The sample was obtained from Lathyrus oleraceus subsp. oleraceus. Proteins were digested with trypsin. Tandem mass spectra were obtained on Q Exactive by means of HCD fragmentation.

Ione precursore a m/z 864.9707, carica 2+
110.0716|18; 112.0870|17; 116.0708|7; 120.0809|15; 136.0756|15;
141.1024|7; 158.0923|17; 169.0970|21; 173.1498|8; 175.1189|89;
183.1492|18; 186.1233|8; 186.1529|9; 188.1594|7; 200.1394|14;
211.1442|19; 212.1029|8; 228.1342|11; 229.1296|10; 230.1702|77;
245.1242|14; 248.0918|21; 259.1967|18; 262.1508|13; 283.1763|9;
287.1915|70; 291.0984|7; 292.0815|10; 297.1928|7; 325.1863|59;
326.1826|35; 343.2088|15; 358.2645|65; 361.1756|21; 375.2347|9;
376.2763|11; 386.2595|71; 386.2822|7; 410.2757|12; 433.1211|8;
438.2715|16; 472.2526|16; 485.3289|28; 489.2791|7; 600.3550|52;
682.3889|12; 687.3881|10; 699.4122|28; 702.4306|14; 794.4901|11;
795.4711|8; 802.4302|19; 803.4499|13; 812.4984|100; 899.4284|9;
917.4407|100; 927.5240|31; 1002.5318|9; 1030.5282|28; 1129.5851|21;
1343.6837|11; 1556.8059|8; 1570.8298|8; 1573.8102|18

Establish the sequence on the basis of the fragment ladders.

Converting the precursor at m/z 864.9707 (2+) to neutral mass gives 1727.927 Da.

y-ion series, C-terminus onward, starting at 19.018 (water plus a proton):
y1 175.1189: +156.1011 = R
y2 262.1508: +87.0319 = S
y3 375.2347: +113.0839 = L/I
y4 489.2791: +114.0444 = N
y6 699.4122: +210.1331 = a gap consistent with L/I + P
y7 812.4984: +113.0862 = L/I
y8 927.5240: +115.0256 = D
y10 1129.5851: +202.0611 = a gap consistent with A + M, or C + V, or D + S
y12 1343.6837: +214.0986 = a gap consistent with D + V
Difference between MH+ and the last y ion: 385.25 = a gap consistent with R, or G + V, after taking off the terminal +229.16

From the N-terminus, the b series, with one proton (1.007) as its origin:
b1 287.1915: +286.1842 = G with the terminal +229.16
b2 386.2595: +99.0680 = V
b3 485.3289: +99.0694 = V
b4 600.3550: +115.0261 = D
b5 687.3881: +87.0331 = S
b7 917.4407: +230.0526 = tentatively D + D
b8 1030.5282: +113.0875 = L/I

Given the precursor mass, the b ion at 687.3881 and the y ion at 927.5240 break bonds that are 115.03 apart: D

From these steps alone: [TMT6plex]-GVVDSDDL[gap 210.1331]NLSR. Read L as L or I.

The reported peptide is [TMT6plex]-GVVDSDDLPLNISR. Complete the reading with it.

210.1331: PL, 210.137 by calculation
Whole peptide: calculated 1727.926 Da, measured 1727.927.

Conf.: 99%
Assignments: y1 = 175.1189, y2 = 262.1508, y3 = 375.2347, y4 = 489.2791, y6 = 699.4122, y7 = 812.4984, y8 = 927.5240, y10 = 1129.5851, y12 = 1343.6837, b1 = 287.1915, b2 = 386.2595, b3 = 485.3289, b4 = 600.3550, b5 = 687.3881, b7 = 917.4407, b8 = 1030.5282, y1-NH3 = 158.0923, y2-NH3 = 245.1242, y4-NH3 = 472.2526, y6-NH3 = 682.3889, y7-H2O = 794.4901, y7-NH3 = 795.4711, b7-H2O = 899.4284, a1 = 259.1967, a2 = 358.2645, a8 = 1002.5318, internal-LP-CO = 183.1492, internal-LN-CO = 200.1394, internal-LP = 211.1442, internal-LN = 228.1342, internal-PLN = 325.1863, internal-DSDD = 433.1211, internal-LPLN = 438.2715, immonium R-NH3 = 112.0870, intact tag = 230.1702